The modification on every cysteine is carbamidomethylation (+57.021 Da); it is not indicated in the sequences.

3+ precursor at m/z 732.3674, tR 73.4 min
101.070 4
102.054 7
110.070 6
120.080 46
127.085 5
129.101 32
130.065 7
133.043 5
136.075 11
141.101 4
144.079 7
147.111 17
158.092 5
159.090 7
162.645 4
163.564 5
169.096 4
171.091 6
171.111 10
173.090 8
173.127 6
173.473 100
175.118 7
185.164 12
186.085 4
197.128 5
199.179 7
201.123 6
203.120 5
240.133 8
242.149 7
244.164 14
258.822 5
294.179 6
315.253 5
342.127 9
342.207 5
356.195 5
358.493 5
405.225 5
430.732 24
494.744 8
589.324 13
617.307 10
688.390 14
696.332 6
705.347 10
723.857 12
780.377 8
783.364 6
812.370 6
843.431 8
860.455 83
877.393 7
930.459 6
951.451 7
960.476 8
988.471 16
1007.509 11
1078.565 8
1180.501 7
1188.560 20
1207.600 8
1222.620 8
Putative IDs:
* KFDLNSPWEAFPAYREPK, 90%
Modified residues: none
Theoretical neutral mass: 2194.0847 Da
Intensity explained: 46%
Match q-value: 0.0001
Neutral mass: 2194.080 Da
Annotated peaks: 147.111 y1 +K, 244.164 y2 +P, 860.455 y7, 430.732 y7(2+), 1078.565 y9 +AF, 1207.600 y10 +E, 705.347 b6, 988.471 b8 +PW, 494.744 b8(2+), 1188.560 b10 +EA, 129.101 y1-H2O, 843.431 y7-NH3, 780.377 y13-H2O(2+), 951.451 y16-H2O(2+), 141.101 int PA-CO, 169.096 int PA, 102.054 imm(E), 120.080 imm(F), 136.075 imm(Y), 159.090 imm(W)

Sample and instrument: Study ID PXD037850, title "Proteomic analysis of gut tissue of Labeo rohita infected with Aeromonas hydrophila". Origin (species): Labeo rohita. Experimental condition: material: intestine tissue; treatment: vehicle (PBS injection); time: 48 hours post infection. Protease: trypsin. MS instrument: Orbitrap Fusion | fragmentation: HCD.